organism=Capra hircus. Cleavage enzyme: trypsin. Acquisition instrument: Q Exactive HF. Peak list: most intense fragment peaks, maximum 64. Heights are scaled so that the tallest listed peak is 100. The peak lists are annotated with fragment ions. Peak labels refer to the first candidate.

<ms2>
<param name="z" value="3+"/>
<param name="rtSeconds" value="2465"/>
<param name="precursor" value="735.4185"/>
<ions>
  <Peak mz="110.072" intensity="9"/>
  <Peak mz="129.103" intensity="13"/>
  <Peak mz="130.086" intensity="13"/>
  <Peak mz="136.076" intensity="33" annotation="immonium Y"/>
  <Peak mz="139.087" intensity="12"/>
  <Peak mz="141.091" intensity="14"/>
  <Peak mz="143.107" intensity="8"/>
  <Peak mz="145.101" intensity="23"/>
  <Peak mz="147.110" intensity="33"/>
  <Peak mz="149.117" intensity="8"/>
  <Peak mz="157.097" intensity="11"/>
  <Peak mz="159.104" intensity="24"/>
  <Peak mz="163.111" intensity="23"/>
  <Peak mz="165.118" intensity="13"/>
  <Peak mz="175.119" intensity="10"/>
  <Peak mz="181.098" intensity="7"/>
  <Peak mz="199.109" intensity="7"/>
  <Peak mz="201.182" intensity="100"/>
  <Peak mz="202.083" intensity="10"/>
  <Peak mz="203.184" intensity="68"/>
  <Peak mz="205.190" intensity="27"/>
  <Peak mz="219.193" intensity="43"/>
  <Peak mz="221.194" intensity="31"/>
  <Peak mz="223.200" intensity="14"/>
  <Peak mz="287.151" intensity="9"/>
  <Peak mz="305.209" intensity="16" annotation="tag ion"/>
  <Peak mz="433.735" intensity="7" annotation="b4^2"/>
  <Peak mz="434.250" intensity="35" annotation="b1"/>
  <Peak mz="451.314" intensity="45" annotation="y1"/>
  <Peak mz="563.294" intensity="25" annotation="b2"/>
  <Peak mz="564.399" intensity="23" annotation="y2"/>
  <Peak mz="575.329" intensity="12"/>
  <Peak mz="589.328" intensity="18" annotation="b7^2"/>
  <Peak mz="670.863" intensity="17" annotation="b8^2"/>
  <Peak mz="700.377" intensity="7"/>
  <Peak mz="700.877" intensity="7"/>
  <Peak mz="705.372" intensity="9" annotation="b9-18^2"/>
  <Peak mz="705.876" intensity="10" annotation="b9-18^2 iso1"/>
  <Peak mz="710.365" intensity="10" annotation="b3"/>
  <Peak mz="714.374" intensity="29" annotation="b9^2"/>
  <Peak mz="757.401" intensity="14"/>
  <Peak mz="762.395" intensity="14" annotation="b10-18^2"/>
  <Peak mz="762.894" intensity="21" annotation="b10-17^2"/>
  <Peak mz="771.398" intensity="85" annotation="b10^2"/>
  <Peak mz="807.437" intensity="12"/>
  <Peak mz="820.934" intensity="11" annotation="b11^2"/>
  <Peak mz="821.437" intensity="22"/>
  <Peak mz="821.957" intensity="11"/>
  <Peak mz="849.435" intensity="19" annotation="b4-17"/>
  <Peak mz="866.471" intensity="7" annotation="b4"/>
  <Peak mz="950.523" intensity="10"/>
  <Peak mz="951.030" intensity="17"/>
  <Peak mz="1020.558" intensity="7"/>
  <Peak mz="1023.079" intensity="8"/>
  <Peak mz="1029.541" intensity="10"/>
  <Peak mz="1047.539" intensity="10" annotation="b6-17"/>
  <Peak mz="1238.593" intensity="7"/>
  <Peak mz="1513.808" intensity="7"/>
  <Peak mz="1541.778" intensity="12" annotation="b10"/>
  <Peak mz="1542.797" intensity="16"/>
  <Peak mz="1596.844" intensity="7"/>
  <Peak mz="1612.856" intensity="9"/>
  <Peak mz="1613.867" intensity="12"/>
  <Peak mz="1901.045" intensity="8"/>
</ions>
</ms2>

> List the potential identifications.
[+304.2054]-EEFRPTIYSNVIK[+304.2054]
P(correct): 99%
Alternatives: n/a

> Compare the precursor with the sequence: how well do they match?
Using the theoretical m/z of 735.4227, one obtains an error of -5.7 ppm.

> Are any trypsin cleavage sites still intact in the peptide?
No, none.